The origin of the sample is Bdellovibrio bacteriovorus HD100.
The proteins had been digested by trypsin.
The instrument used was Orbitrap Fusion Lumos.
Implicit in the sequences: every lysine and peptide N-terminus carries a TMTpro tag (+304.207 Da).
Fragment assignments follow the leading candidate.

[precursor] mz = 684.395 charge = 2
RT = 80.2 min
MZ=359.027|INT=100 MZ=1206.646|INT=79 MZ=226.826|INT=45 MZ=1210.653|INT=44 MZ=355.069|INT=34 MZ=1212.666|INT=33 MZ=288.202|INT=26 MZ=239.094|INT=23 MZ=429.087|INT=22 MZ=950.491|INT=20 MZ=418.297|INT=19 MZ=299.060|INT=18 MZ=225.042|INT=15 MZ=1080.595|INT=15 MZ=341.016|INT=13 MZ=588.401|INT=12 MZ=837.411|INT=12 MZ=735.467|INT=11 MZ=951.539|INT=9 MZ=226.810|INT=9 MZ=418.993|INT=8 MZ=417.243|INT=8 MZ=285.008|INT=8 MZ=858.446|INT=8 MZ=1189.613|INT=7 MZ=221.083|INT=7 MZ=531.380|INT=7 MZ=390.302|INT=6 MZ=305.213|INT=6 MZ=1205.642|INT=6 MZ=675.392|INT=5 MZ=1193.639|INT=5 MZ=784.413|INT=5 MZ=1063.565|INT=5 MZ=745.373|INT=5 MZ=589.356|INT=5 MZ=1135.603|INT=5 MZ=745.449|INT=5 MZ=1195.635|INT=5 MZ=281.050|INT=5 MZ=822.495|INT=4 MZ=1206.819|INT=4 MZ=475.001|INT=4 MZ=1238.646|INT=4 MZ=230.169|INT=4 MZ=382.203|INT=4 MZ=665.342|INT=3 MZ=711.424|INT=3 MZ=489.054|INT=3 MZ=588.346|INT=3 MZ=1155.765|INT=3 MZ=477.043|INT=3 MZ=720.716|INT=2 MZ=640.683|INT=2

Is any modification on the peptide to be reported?
No, none.

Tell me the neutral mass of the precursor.
1366.775 Da, from (m/z − 1.00728) × 2.

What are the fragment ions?
288.202 y2 +LR, 417.243 y3 +E, 837.411 y7, 950.491 y8 +L, 418.297 b1 +I, 531.380 b2 +L, 588.401 b3 +G, 735.467 b4 +F, 822.495 b5 +S, 951.539 b6 +E, 1080.595 b7 +E, 390.302 a1, 675.392 precursor-H2O++, 305.213 cleaved tag

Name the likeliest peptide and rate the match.
  ILGFSEELR | high

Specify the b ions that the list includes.
b1, b2, b3, b4, b5, b6 and b7.

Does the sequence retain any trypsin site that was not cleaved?
Missed cleavages: none.

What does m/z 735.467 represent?
m/z 735.467, ion b4, the first 4 residues (ILGF), charge 1+.